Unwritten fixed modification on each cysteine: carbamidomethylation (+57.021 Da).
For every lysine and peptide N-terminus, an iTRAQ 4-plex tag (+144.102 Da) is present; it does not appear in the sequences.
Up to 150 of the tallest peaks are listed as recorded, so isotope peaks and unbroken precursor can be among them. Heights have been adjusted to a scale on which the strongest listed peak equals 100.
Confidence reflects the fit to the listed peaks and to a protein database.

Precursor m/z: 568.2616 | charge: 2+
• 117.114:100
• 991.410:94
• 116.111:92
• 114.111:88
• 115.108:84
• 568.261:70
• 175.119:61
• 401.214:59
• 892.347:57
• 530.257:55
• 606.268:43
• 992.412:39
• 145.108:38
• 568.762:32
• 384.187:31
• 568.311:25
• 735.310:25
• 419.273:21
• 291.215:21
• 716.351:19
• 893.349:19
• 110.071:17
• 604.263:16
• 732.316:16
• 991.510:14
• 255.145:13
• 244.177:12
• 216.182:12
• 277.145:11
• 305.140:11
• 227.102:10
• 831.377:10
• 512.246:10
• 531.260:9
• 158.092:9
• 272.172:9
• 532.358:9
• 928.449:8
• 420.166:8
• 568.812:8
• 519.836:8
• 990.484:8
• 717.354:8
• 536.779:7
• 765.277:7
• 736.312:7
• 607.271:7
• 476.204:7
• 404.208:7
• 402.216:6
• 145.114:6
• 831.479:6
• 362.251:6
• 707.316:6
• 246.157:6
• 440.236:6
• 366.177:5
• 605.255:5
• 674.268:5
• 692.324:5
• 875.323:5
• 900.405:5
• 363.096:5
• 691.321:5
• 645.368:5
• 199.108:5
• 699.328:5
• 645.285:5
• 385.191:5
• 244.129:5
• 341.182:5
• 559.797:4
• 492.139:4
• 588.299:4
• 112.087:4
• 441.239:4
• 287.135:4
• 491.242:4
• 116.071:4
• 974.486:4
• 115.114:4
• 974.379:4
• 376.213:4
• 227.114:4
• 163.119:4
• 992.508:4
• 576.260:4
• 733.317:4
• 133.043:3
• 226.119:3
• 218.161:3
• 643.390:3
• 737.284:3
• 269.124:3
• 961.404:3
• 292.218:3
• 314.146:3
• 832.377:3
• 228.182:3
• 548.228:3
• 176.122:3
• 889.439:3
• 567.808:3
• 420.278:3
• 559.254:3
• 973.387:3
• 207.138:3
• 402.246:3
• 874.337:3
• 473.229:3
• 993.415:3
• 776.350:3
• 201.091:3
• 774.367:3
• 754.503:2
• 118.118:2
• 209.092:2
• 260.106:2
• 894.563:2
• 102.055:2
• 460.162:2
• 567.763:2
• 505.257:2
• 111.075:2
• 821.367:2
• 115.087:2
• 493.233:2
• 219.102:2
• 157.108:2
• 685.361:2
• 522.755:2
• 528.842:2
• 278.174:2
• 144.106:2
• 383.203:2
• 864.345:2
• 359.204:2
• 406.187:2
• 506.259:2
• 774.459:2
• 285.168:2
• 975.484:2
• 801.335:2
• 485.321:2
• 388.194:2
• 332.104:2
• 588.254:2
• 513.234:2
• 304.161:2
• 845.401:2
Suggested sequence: VCSDEPER [0.99]
Modified residues: only the fixed ones
Monoisotopic mass: 1134.5097 Da
Explained intensity: 62%
Neutral mass: 1134.509 Da
Assigned peaks:
102.055,immonium E
112.087,immonium R-NH3
114.111,reporter
115.108,reporter
115.114,reporter
116.111,reporter
117.114,reporter
118.118,reporter 13C
133.043,immonium C(cam)
145.108,cleaved tag
157.108,y1-H2O
158.092,y1-NH3
175.119,y1
176.122,y1 13C
199.108,int(EP-CO)
209.092,int(EP-H2O)
216.182,a1
227.102,int(EP)
244.177,b1
287.135,y2-NH3
304.161,y2
363.096,int(CSD)
376.213,a2
383.203,y3-H2O
384.187,y3-NH3
385.191,y3-NH3 13C
401.214,y3
402.216,y3 13C
404.208,b2
473.229,b3-H2O
491.242,b3
492.139,int(CSDE)
512.246,y4-H2O
513.234,y4-NH3
530.257,y4
531.260,y4 13C
559.254,precursor-H2O^2
568.261,precursor^2
568.762,precursor^2 13C
588.254,b4-H2O
606.268,b4
607.271,b4 13C
645.285,y5
707.316,a5
732.316,y6
733.317,y6 13C
735.310,b5
736.312,b5 13C
874.337,y7-H2O
875.323,y7-NH3
892.347,y7
893.349,y7 13C
961.404,b7

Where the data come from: The sample was taken from Mus musculus. Recorded for this sample: material: sperm; itraq mix: Cmtm4 knockout and wild type. Enzyme: trypsin. Acquisition instrument: Q Exactive.